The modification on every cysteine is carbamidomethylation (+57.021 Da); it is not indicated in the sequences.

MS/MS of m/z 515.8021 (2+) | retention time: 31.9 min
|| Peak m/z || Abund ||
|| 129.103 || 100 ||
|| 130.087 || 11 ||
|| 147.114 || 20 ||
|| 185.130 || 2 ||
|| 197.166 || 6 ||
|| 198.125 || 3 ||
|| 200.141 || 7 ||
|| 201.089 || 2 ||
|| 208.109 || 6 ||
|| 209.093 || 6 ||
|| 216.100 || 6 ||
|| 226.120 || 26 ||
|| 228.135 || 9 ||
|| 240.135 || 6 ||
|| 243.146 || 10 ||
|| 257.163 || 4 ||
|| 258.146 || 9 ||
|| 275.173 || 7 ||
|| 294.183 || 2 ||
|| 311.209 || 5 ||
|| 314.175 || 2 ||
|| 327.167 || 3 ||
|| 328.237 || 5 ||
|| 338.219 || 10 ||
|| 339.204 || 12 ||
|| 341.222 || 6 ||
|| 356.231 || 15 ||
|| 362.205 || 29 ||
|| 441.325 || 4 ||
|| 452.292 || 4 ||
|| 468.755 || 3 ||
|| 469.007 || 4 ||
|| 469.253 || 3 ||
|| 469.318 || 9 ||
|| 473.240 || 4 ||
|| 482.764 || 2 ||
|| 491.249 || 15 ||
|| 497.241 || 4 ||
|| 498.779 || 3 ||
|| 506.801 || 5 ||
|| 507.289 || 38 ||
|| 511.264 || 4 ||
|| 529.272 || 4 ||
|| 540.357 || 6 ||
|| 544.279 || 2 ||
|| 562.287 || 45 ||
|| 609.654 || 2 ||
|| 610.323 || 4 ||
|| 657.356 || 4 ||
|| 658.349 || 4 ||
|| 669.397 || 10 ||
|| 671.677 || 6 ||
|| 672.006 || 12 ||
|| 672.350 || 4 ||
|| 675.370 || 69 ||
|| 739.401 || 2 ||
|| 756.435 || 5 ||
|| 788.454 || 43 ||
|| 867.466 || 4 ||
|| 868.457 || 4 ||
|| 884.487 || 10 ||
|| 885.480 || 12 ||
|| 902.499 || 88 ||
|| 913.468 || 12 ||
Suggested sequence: KNILAESQK
Chance of being right: 99%
PTMs: none; Molecular formula: C44H79N13O15; Calculated monoisotopic mass: 1029.5819 Da; Precursor mass error: +7.5 ppm; Matched intensity: 85%; Taxon: Homo sapiens; Precursor neutral mass: 1029.590 Da; Stretches of unproven order: none
Assignments: 129.103 is y1-H2O, 130.087 is y1-NH3, 147.114 is y1, 185.130 is int. LA, 200.141 is int. NI-CO, 201.089 is int. AE, 216.100 is int. SQ, 226.120 is b2-NH3, 228.135 is int. NI, 243.146 is b2, 257.163 is y2-H2O, 258.146 is y2-NH3, 275.173 is y2, 314.175 is int. LAE, 328.237 is a3, 338.219 is b3-H2O, 339.204 is b3-NH3, 341.222 is int. NIL, 356.231 is b3, 362.205 is y3, 452.292 is b4-NH3, 469.318 is b4, 473.240 is y4-H2O, 491.249 is y4, 506.801 is precursor-H2O^2+, 507.289 is precursor-NH3^2+, 540.357 is b5, 544.279 is y5-H2O, 562.287 is y5, 657.356 is y6-H2O, 658.349 is y6-NH3, 669.397 is b6, 675.370 is y6, 739.401 is b7-NH3, 756.435 is b7, 788.454 is y7, 867.466 is b8-NH3, 884.487 is b8, 885.480 is y8-NH3, 902.499 is y8

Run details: The sample derives from Homo sapiens. These are HCD spectra.